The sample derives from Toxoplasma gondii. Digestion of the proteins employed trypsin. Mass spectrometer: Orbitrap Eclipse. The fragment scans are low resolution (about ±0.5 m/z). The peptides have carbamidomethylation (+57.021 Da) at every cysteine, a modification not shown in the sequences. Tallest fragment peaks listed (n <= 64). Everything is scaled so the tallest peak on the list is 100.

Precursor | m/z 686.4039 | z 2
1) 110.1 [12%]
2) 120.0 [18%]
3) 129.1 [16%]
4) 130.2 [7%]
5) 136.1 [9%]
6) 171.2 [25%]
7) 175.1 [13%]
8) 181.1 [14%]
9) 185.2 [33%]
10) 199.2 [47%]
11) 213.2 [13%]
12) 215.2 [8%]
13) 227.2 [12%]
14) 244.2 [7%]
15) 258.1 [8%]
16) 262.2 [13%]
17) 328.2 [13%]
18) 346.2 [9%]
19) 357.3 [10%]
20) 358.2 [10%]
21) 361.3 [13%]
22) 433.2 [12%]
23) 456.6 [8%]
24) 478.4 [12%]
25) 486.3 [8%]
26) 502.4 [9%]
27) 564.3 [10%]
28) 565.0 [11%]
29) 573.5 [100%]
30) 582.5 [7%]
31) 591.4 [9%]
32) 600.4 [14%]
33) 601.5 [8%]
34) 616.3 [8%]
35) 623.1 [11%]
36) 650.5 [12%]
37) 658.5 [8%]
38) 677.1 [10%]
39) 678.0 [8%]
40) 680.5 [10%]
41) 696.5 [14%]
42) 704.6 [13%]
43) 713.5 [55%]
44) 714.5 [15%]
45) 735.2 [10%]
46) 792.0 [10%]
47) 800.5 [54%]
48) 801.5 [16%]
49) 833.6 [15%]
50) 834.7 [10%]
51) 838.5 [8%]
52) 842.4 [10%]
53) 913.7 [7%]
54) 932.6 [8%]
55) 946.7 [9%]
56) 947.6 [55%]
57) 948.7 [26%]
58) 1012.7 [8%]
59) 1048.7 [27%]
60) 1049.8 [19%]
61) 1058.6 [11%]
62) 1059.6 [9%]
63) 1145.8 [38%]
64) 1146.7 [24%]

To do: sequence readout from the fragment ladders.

Precursor record: m/z 686.4039 | charge 2+ | neutral mass 1370.793 Da.

y ladder as read from the C-terminus, with water plus a proton (19.018) as the base:
y1 175.1: +156.1 = R
y2 262.2: +87.1 = S
y ion 616.3: +354.1 = residues not identified by this step
y ion 713.5: +97.2 = P
y ion 800.5: +87.0 = S
y ion 947.6: +147.1 = F
y ion 1048.7: +101.1 = T
y ion 1145.8: +97.1 = P
From the last y ion to the intact peptide (MH+): 226.0 = perhaps E + P, or L/I + L/I (order unknown)

Sequence with mass gaps: <gap 226.0>PTFSP<gap 354.1>SR.

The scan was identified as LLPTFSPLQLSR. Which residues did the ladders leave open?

Gap 226.0 -> LL (226.168)
Gap 354.1 -> LQL (354.227)
Calculated mass 1370.792 Da; observed 1370.793 Da.

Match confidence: 0.99
Marked peaks: 120.0 -> immonium F, 175.1 -> y1+, 199.2 -> a2+, 227.2 -> b2+, 244.2 -> y2-H2O+, 262.2 -> y2+, 357.3 -> y3-H2O+ or y6++, 486.3 -> y4-NH3+, 573.5 -> y10++, 616.3 -> y5+, 696.5 -> y6-NH3+, 713.5 -> y6+, 714.5 -> y6+ M+1, 800.5 -> y7+, 801.5 -> y7+ M+1, 947.6 -> y8+, 948.7 -> y8+ M+1, 1048.7 -> y9+, 1049.8 -> y9+ M+1, 1145.8 -> y10+, 1146.7 -> y10+ M+1